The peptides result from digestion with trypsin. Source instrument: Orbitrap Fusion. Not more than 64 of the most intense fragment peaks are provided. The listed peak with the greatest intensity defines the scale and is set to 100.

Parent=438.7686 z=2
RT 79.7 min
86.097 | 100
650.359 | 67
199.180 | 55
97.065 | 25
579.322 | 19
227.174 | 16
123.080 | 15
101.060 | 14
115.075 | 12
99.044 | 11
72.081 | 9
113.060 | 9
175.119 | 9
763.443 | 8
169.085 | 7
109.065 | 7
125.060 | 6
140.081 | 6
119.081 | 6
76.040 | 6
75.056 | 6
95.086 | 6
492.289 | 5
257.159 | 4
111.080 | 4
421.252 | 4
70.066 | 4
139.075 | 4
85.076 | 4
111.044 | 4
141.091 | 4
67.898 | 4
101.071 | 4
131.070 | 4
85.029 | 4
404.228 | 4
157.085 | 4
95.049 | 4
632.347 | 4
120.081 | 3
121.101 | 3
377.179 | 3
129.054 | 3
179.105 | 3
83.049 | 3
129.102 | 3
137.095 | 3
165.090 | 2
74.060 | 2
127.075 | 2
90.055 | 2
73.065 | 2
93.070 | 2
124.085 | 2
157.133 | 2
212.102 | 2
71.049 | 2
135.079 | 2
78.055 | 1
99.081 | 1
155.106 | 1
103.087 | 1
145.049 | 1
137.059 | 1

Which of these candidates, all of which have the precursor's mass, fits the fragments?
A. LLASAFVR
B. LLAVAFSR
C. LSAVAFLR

Candidate A: LLASAFVR.

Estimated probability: 99%
Explained peaks:
ion	m/z
imm(V)	72.081
imm(L/I)	86.097
imm(F)	120.081
y1	175.119
a2	199.180
b2	227.174
y2-NH3	257.159
internal-ASAF	377.179
y3-NH3	404.228
y3	421.252
y4	492.289
y5	579.322
y6-H2O	632.347
y6	650.359
y7	763.443